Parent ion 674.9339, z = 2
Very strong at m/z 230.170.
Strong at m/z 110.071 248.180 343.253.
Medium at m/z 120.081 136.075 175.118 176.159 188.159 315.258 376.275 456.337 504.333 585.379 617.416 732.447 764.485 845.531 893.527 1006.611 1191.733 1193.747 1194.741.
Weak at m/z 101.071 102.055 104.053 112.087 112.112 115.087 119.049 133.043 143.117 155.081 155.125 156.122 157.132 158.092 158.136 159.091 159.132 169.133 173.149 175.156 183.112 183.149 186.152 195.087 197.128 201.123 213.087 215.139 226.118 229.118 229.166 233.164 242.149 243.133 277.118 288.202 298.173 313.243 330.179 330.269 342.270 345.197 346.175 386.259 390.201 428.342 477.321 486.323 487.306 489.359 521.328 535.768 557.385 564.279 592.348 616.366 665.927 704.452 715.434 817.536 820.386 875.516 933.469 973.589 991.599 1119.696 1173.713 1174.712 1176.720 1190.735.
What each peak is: y1 = 376.275; y2 = 504.333; y3 = 617.416; y4 = 764.485; y5 = 893.527; y6 = 1006.611; b1 = 343.253; b2 = 456.337; b3 = 585.379; b4 = 732.447; b5 = 845.531; b6 = 973.589; y2-H2O = 486.323; y2-NH3 = 487.306; y5-H2O = 875.516; a1 = 315.258; a2 = 428.342; a3 = 557.385; a4 = 704.452; a5 = 817.536; precursor-H2O++ = 665.927; internal-LEF = 390.201; imm. Q = 101.071; imm. E = 102.055; imm. F = 120.081; whole tag = 230.170
Plausible peptides:
- [+229.1629]-LLEFIQK[+229.1629] 0.99
Modifications: a TMT 6/10/11-plex tag on the N-terminus and a TMT 6/10/11-plex tag on K7
Formula: C59[13C]8H111N11[15N]2O15
Bonds covered: 6 of 6
Protein's organism: Mus musculus
Order taken from the database: none

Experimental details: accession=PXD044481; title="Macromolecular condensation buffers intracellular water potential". Derived from Mus musculus. Lysis in urea, Lys-C/trypsin digestion, TMT10plex labelling, pooled, basic pH reverse-phase fractionation into 18 fractions, nanoLC-MS/MS on Q Exactive Plus, data-dependent acquisition. Sample conditions: material: primary lung fibroblasts; tmt channels: control, hypoosmotic, hyperosmotic, low temperature, high temperature (duplicates) mixed in one run. Protease for the digest: trypsin. Fragmentation used: HCD.